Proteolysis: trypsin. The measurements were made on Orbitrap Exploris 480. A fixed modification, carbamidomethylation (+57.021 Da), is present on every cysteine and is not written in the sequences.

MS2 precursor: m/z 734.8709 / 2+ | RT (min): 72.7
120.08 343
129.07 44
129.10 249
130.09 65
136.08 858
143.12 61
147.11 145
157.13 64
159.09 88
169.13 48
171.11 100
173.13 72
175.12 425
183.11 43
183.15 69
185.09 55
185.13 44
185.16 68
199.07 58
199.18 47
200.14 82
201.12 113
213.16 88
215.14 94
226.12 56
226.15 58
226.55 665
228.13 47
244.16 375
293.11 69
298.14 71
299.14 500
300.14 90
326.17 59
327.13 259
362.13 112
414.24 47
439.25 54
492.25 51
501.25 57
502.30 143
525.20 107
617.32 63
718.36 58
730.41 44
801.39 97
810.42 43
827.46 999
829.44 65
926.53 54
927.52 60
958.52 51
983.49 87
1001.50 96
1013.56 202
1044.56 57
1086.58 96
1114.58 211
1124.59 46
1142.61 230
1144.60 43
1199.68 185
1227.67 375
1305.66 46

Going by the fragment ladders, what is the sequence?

For precursor m/z 734.8709 and charge 2+: neutral mass 1467.727 Da.

y ladder from the C-terminus, baseline water + proton = 19.018:
y1 175.12: +156.10 = R
y? 502.30: +327.18 = a stretch that the mass alone does not identify
y? 617.32: +115.02 = D
y? 730.41: +113.09 = L/I
y? 827.46: +97.05 = P
y? 926.53: +99.07 = V
y? 1013.56: +87.03 = S
y? 1142.61: +129.05 = E
y? 1305.66: +163.05 = Y
Mass difference, last y ion to MH+: 163.07 = Y

So far the sequence reads YYESVPLD{327.18}R, with masses in place of the unread parts. Any L could be I.

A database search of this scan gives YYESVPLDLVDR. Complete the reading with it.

327.18: LVD, 327.179 by calculation
Whole peptide: calculated 1467.725 Da, measured 1467.727.

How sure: 0.99
Annotation:
136.08 → Imm-Y
175.12 → y1
185.16 → internal-LV-CO
213.16 → internal-LV
293.11 → internal-YE
299.14 → a2
326.17 → internal-PLD
327.13 → b2
414.24 → y7++
502.30 → y4
525.20 → b4-H2O
617.32 → y5
730.41 → y6
827.46 → y7
926.53 → y8
1013.56 → y9
1124.59 → y10-H2O
1142.61 → y10
1305.66 → y11